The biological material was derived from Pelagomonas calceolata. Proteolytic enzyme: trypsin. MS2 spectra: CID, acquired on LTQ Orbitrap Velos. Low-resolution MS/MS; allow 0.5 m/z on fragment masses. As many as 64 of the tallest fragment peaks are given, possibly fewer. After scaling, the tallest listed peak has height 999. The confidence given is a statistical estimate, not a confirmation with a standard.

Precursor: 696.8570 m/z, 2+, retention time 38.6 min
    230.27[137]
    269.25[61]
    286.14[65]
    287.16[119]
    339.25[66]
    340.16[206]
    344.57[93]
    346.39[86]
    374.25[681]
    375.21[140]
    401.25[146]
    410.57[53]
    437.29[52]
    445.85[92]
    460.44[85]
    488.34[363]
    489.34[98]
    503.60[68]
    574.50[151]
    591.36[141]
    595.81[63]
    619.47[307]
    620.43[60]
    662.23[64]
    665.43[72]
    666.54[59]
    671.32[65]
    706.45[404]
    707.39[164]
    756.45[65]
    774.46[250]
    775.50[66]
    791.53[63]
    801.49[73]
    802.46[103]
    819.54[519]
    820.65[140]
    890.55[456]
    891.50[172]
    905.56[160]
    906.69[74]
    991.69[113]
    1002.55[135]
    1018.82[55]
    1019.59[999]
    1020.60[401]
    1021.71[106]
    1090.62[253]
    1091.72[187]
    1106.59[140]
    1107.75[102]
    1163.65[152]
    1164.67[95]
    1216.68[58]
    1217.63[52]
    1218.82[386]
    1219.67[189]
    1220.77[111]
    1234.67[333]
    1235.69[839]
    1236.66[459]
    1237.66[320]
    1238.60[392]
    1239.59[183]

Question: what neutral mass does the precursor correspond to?
M = (m/z − 1.00728) × 2 = 1391.699 Da.

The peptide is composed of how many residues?
A total of 11 residues.

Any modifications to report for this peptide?
Yes, specifically a TMT 6/10/11-plex tag on the N-terminus.

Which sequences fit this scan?
- [TMT6plex]-GSNMSLAEAQR, probability 0.99

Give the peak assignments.
y2-NH3 at 286.14, b1 at 287.16, y6(2+) at 344.57, a2 at 346.39, y3 at 374.25, y3 isotope at 375.21, a3 at 460.44, b3 at 488.34, b3 isotope at 489.34, y5 at 574.50, a4 at 591.36, b4 at 619.47, b4 isotope at 620.43, b5 at 706.45, b5 isotope at 707.39, y7-H2O at 756.45, y7 at 774.46, y7 isotope at 775.50, a6 at 791.53, b6-H2O at 801.49, b6-NH3 at 802.46, b6 at 819.54, b6 isotope at 820.65, b7 at 890.55, b7 isotope at 891.50, y8 at 905.56, y8 isotope at 906.69, b8-NH3 or y9-NH3 at 1002.55, y9 at 1019.59, y9 isotope at 1020.60, b9 at 1090.62, b9 isotope at 1091.72, y10 at 1106.59, y10 isotope at 1107.75, b10 at 1218.82, b10 isotope at 1219.67

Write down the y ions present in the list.
y3, y5, y6, y7, y8, y9 and y10.

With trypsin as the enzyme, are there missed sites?
Missed cleavages: none.